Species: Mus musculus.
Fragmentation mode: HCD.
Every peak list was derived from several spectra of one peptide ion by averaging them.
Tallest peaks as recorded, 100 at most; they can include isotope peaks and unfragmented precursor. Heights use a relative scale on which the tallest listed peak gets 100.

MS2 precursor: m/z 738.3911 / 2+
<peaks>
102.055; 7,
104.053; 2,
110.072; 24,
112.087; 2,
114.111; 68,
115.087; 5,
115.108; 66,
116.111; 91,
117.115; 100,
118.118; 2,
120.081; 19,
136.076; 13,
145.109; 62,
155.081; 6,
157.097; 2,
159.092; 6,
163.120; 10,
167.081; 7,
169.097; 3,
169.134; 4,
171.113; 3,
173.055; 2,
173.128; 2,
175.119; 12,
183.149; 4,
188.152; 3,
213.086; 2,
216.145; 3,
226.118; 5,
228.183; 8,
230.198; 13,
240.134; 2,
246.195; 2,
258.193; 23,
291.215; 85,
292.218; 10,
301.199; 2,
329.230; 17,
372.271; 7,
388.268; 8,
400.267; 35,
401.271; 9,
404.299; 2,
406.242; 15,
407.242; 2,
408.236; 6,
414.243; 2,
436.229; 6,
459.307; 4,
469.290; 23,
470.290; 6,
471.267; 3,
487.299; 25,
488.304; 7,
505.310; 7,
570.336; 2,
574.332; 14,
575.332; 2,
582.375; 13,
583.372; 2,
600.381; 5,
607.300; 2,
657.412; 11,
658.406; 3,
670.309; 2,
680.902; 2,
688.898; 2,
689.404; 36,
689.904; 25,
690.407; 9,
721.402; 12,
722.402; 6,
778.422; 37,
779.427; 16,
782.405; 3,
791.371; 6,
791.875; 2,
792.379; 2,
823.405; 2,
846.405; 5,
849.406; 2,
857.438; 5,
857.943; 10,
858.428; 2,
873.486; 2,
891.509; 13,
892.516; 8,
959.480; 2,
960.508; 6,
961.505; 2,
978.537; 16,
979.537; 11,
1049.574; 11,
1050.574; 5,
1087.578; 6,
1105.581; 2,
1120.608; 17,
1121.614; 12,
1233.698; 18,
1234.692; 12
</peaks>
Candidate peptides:
1) [+144.1021]-LAASLGFS[+79.9663]VDK[+144.1021] (confident, 99%)
PTMs: an iTRAQ 4-plex tag on the N-terminus, phosphorylation on S8 and an iTRAQ 4-plex tag on K11 | Molecular formula: C58[13C]6H107N14[15N]2O21P | Monoisotopic mass: 1474.7676 Da | Intensity explained: 78% | Source protein: Lysosomal-trafficking regulator (Lyst, P97412) | Taxon: Mus musculus | Order not shown by the fragments: G6-S8
Ions assigned:
117.115,tag reporter
116.111,tag reporter
291.215,y1
114.111,tag reporter
115.108,tag reporter
145.109,intact tag
778.422,y6-H3PO4
689.404,parent-H3PO4++
400.267,b3
487.299,b4
689.904,parent-H3PO4++ isotope
258.193,b1
469.290,b4-H2O
120.081,imm. F
329.230,b2
1120.608,y10-H3PO4
978.537,y8-H3PO4
779.427,y6-H3PO4 isotope
406.242,y2
574.332,y4-H3PO4
582.375,b5-H2O
230.198,a1
891.509,y7-H3PO4
721.402,y5-H3PO4
1121.614,y10-H3PO4 isotope
1049.574,y9-H3PO4
979.537,y8-H3PO4 isotope
292.218,y1 isotope
401.271,b3 isotope
690.407,parent-H3PO4++ 2nd isotope
892.516,y7-H3PO4 isotope
505.310,y3
488.304,b4 isotope
372.271,a3
722.402,y5-H3PO4 isotope
470.290,b4-H2O isotope
600.381,b5
1050.574,y9-H3PO4 isotope
459.307,a4
171.113,int. LG
118.118,tag reporter isotope
575.332,y4-H3PO4 isotope
873.486,b8-H3PO4
583.372,b5-H2O isotope
407.242,y2 isotope